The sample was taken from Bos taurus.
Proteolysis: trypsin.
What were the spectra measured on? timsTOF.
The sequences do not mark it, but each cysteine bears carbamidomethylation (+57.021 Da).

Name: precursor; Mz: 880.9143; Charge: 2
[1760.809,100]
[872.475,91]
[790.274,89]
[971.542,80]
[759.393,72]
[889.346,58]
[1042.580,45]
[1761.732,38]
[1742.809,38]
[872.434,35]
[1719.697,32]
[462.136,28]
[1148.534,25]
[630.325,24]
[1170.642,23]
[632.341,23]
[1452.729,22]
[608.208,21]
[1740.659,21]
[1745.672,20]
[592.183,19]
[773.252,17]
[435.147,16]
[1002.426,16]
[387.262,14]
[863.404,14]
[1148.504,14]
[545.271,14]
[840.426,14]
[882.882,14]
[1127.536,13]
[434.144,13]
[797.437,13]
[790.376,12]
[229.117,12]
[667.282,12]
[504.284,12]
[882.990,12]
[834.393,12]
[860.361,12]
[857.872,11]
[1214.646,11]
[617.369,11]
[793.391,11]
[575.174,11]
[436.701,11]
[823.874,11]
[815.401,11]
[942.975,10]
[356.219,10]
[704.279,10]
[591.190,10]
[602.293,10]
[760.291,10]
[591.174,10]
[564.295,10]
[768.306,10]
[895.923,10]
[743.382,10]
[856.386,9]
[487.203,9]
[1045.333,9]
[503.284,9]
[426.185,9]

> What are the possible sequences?
CDWEQAVLQDELVR
Est. probability: 99%

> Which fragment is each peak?
434.14: a3, 462.14: b3, 743.38: y12++, 759.39: y6, 773.25: b6-NH3, 790.27: b6, 872.48: y7, 889.35: b7, 971.54: y8, 1002.43: b8, 1042.58: y9, 1170.64: y10, 1760.81: precursor

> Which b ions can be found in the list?
b3, b6, b7 and b8.

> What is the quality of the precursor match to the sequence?
A theoretical m/z of 880.9172 puts the error at -3.3 ppm.

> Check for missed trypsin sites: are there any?
None were missed.